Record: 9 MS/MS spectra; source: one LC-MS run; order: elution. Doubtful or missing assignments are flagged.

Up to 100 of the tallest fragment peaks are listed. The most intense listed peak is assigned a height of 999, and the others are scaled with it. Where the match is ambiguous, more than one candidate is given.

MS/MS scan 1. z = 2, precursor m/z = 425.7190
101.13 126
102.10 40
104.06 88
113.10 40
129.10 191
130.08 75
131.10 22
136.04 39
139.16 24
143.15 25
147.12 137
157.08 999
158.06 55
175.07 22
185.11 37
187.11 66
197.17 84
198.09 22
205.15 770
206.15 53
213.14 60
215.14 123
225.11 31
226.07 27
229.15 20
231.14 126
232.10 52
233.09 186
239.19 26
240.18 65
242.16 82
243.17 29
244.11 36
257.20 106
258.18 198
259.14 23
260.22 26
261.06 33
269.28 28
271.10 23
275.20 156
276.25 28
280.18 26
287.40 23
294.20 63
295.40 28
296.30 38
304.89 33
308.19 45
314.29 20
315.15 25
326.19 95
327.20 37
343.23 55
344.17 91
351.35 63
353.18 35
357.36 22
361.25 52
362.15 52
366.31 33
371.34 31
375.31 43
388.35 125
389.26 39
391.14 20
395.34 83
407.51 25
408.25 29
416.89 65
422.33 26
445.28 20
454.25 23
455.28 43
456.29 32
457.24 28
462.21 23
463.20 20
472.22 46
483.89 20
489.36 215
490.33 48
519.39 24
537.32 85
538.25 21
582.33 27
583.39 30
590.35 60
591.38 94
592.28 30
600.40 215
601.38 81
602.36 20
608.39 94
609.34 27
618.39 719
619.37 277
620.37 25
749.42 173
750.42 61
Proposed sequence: TMETLQK, 95%
Organism: Ruminiclostridium cellulolyticum; Precursor neutral mass: 849.423 Da
Annotation:
mz,ion
147.12,y1
275.20,y2
388.35,y3
489.36,y4
618.39,y5
749.42,y6
233.09,b2
463.20,b4
129.10,y1-H2O
257.20,y2-H2O
258.18,y2-NH3
600.40,y5-H2O
215.14,b2-H2O
344.17,b3-H2O
445.28,b4-H2O
205.15,a2
104.06,M immonium
389.26,y3 13C
490.33,y4 13C
619.37,y5 13C
750.42,y6 13C

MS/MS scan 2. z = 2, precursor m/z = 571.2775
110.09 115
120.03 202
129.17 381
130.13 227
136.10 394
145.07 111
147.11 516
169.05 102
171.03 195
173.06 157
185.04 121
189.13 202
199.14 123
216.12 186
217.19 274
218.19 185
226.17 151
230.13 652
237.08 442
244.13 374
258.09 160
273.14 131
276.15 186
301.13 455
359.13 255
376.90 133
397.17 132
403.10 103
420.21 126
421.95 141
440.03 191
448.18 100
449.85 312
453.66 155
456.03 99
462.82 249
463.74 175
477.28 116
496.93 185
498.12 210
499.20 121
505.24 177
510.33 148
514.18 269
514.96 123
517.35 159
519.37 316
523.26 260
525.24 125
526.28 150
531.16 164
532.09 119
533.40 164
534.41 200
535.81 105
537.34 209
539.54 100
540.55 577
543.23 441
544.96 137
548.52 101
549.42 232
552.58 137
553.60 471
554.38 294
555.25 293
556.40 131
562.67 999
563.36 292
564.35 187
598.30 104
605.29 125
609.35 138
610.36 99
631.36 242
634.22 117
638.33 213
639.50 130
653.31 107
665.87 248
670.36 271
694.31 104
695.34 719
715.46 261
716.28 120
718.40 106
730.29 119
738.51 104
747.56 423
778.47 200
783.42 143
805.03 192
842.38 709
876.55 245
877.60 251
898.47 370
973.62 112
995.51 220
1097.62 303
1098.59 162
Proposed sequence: none found
Precursor neutral mass: 1140.540 Da

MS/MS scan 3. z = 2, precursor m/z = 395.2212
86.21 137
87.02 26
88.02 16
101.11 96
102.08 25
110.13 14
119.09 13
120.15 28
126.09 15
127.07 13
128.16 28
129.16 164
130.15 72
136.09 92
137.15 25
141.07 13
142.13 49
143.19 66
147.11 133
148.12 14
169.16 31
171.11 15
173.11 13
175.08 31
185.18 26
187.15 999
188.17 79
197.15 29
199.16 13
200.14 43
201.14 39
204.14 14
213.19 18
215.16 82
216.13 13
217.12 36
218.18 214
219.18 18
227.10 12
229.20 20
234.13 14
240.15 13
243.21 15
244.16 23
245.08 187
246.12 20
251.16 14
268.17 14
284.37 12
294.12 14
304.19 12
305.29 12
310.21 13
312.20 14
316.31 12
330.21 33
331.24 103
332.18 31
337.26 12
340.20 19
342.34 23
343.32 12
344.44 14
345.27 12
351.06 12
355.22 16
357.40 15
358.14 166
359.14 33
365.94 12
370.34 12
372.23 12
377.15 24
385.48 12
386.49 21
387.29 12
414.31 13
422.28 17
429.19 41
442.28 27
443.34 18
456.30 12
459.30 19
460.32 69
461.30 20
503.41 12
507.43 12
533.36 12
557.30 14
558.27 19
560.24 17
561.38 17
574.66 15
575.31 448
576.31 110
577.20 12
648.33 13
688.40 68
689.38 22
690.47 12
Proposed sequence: TIDEIAK, 95%
Precursor neutral mass: 788.428 Da
Annotation:
mz,ion
147.11,y1
218.18,y2
331.24,y3
460.32,y4
575.31,y5
688.40,y6
215.16,b2
330.21,b3
129.16,y1-H2O
200.14,y2-H2O
442.28,y4-H2O
197.15,b2-H2O
187.15,a2
86.21,L/I immonium
461.30,y4 13C
576.31,y5 13C
689.38,y6 13C

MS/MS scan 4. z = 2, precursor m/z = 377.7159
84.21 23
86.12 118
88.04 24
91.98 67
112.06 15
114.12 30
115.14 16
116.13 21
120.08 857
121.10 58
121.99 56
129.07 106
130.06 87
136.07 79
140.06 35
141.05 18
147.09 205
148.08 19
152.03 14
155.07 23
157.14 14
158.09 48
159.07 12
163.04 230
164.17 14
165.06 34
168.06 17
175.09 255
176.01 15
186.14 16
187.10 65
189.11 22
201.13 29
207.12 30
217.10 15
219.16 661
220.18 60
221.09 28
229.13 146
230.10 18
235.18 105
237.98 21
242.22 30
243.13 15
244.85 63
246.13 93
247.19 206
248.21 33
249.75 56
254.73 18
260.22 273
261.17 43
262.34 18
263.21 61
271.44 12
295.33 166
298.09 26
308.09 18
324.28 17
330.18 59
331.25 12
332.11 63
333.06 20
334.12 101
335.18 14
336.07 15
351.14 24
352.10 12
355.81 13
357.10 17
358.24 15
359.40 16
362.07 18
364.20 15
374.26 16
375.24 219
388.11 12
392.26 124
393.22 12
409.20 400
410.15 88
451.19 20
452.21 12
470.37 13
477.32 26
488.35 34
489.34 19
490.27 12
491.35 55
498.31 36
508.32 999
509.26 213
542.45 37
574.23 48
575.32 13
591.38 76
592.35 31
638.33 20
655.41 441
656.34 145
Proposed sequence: not identified
Precursor neutral mass: 753.417 Da

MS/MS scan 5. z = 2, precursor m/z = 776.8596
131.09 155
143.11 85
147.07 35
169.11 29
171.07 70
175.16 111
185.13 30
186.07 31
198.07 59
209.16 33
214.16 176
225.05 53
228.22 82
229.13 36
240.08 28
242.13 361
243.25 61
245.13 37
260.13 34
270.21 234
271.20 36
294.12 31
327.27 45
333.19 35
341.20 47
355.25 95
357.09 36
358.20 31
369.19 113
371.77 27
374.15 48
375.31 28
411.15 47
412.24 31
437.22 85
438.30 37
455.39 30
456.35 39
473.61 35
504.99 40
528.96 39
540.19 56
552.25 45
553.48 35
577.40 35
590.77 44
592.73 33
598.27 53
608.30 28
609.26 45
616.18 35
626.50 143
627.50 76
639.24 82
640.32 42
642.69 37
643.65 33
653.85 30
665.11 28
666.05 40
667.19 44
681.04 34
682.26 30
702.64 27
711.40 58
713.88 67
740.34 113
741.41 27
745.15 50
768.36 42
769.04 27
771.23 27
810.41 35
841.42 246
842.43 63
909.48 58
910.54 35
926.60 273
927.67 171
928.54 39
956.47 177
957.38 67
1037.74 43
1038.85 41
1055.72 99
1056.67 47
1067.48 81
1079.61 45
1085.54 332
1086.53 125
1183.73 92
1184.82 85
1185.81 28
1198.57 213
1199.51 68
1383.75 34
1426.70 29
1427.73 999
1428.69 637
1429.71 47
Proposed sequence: unidentified
Precursor neutral mass: 1551.705 Da

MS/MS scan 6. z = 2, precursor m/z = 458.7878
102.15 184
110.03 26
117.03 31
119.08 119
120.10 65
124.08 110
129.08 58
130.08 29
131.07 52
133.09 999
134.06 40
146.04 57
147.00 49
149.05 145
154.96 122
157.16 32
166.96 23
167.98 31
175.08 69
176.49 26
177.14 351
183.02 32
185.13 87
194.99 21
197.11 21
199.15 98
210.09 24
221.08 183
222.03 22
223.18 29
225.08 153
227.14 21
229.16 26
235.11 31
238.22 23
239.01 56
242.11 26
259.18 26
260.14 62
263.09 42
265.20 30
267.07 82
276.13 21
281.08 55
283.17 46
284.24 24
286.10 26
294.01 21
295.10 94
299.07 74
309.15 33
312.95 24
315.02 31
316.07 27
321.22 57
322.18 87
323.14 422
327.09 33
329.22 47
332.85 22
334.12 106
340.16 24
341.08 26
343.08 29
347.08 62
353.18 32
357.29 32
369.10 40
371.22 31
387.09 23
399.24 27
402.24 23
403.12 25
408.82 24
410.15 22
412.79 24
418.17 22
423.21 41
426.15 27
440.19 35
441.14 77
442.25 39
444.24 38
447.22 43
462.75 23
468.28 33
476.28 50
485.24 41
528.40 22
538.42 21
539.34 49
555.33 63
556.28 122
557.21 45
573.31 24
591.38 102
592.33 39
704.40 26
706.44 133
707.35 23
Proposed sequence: unassigned
Precursor neutral mass: 915.561 Da

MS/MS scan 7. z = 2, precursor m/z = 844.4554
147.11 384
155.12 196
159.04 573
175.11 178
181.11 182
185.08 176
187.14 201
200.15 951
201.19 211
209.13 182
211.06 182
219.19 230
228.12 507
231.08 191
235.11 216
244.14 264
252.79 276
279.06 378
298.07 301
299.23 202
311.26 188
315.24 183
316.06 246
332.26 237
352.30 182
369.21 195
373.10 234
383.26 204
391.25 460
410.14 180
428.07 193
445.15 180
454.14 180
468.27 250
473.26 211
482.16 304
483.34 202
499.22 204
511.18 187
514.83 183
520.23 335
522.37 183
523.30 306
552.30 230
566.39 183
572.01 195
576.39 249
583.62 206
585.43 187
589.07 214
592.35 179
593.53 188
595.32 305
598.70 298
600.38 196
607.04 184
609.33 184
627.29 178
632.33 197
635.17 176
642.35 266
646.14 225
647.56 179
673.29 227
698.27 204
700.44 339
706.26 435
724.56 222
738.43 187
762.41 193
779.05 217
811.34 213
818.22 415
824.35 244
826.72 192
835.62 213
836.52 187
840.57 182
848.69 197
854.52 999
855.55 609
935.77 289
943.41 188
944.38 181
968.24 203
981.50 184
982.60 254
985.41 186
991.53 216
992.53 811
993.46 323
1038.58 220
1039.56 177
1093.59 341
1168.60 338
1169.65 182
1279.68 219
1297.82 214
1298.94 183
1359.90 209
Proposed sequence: NLYEWQPGDIVILK, 95%
Organism: Ruminiclostridium cellulolyticum; Precursor neutral mass: 1686.896 Da
Annotation:
mz,ion
147.11,y1
585.43,y5
700.44,y6
854.52,y8
982.60,y9
1168.60,y10
1297.82,y11
228.12,b2
391.25,b3
520.23,b4
706.26,b5
1279.68,y11-H2O
211.06,b2-NH3
200.15,a2
835.62,parent-H2O++
159.04,W immonium
855.55,y8 13C
1169.65,y10 13C
1298.94,y11 13C

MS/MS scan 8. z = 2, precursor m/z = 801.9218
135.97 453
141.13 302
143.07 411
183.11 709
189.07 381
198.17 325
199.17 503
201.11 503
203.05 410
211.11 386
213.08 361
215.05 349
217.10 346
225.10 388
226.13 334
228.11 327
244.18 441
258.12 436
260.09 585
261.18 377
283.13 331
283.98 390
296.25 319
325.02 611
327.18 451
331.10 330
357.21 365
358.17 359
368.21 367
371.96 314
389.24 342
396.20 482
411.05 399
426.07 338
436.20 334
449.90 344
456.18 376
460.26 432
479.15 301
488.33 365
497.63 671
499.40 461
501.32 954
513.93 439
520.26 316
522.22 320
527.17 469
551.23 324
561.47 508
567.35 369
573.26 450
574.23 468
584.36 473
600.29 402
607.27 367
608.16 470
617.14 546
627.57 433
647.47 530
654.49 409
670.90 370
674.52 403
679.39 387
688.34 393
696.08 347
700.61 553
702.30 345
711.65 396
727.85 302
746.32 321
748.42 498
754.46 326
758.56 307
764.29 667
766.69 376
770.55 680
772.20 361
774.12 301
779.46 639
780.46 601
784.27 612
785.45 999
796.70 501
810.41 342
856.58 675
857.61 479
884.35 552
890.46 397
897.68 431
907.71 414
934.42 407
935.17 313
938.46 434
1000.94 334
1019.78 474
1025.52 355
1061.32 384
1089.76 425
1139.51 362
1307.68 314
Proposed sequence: unassigned
Precursor neutral mass: 1601.829 Da

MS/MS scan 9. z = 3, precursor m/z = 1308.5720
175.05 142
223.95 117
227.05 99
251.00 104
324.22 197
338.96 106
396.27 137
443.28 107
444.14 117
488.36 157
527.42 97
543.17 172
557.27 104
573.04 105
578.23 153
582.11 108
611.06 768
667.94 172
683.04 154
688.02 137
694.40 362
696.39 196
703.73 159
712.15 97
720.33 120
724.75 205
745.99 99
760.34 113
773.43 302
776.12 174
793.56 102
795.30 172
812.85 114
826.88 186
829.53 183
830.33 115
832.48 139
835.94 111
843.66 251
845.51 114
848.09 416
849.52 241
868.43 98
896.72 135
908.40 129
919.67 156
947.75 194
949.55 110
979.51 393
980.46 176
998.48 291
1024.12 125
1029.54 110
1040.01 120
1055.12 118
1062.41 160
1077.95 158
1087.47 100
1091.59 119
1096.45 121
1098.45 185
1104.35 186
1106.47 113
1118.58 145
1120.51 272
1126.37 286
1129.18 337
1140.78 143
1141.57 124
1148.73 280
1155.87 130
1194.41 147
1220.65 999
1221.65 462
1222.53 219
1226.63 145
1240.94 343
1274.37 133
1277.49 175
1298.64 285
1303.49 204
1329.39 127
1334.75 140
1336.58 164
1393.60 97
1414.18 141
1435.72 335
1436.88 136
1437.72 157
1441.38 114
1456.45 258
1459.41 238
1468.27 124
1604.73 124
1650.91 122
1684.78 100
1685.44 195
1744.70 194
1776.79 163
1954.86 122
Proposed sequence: MTNGGNQYIYSDNPEMLWDGTTTNPGSWVNNFSGR, 90%
Organism: Ruminiclostridium cellulolyticum; Precursor neutral mass: 3922.694 Da
Annotation:
mz,ion
175.05,y1
694.40,y6
793.56,y7
1220.65,y11
611.06,y11++
1334.75,y12
667.94,y12++
1435.72,y13
848.09,y16++
998.48,y18++
1055.12,y19++
1120.51,y20++
1684.78,b15
557.27,b6-H2O
979.51,y8 or b9
1106.47,b19-H2O++ or y10-NH3
1221.65,y11 13C
1436.88,y13 13C

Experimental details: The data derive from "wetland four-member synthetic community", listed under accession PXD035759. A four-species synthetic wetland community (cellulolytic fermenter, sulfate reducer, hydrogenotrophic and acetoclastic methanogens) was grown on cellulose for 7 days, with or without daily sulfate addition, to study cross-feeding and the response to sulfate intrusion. Enzymatic digestion was performed using trypsin. Spectra from LTQ Orbitrap Elite, fragmentation method HCD. MS2 resolution: low (0.5 m/z tolerance).